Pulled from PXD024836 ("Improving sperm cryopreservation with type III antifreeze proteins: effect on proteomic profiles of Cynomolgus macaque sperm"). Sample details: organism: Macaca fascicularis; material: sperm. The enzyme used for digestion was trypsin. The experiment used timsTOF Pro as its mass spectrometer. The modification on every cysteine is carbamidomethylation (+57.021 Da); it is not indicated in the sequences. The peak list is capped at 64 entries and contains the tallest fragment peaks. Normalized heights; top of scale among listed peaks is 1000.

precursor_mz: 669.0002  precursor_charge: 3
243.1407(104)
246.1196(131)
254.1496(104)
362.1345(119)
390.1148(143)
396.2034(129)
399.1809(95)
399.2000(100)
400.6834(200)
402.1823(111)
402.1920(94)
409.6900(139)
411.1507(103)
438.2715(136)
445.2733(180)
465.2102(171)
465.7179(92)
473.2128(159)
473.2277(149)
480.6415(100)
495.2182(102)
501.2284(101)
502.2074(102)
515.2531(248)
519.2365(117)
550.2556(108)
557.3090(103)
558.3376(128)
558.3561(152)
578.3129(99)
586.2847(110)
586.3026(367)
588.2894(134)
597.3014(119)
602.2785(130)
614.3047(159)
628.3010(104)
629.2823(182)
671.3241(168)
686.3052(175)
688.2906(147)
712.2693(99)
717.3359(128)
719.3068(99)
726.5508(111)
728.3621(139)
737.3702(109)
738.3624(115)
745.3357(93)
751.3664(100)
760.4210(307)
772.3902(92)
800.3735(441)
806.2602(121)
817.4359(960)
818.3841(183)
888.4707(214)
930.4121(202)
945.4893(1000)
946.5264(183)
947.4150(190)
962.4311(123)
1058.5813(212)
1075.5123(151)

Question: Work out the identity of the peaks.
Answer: internal MTE = 362.1345; b4 = 402.1823; y4 = 445.2733; b5 = 515.2531; y5 = 558.3561; b6 = 586.3026; b7 = 717.3359; y15-NH3++ = 737.3702; y7 = 760.4210; b8-H2O = 800.3735; y8 = 817.4359; b8 = 818.3841; y9 = 888.4707; y10 = 945.4893; b9 = 947.4150; y11 = 1058.5813

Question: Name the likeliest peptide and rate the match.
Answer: CIGAIAMTELGAGSDLQGIK
Confidence: 0.99
Close rivals: none in contention